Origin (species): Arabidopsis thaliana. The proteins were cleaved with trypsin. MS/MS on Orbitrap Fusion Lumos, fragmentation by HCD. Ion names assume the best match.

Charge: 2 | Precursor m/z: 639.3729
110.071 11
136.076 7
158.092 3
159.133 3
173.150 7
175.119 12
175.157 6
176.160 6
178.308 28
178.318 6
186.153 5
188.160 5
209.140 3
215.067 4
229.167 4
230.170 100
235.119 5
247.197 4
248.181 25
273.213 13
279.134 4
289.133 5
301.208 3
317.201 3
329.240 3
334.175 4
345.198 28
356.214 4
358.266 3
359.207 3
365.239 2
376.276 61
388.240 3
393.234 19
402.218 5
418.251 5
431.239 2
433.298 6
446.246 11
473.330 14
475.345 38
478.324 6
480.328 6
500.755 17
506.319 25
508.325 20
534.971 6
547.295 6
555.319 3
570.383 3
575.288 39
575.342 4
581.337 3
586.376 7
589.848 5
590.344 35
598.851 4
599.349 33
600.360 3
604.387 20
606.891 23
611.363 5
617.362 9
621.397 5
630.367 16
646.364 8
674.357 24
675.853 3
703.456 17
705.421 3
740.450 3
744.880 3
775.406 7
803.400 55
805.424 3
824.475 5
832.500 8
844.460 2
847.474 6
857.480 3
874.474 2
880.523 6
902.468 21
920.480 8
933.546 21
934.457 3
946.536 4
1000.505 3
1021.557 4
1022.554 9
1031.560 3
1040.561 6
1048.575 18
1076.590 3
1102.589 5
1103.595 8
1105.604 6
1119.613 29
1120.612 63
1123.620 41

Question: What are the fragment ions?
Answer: 376.276: y1 +K[TMT6plex]; 475.345: y2 +V; 604.387: y3 +E; 703.456: y4 +V; 832.500: y5 +E; 933.546: y6 +T; 345.198: b1 +[TMT6plex]-D; 446.246: b2 +T; 575.288: b3 +E; 674.357: b4 +V; 803.400: b5 +E; 902.468: b6 +V; 358.266: y1-18; 586.376: y3-18; 317.201: a1; 418.251: a2; 547.295: a3; 646.364: a4; 775.406: a5; 874.474: a6; 630.367: p-18^2; 230.170: tag ion

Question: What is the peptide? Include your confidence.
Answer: [TMT6plex]-DTEVEVK[TMT6plex]
Estimated probability: 99%

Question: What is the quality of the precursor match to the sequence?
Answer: Theoretical m/z = 639.3713, thus error = +2.5 ppm.

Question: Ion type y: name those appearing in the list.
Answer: y1, y2, y3, y4, y5 and y6.

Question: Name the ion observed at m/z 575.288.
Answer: At m/z 575.288: b3, corresponding to the first 3 residues (DTE), charge 1+.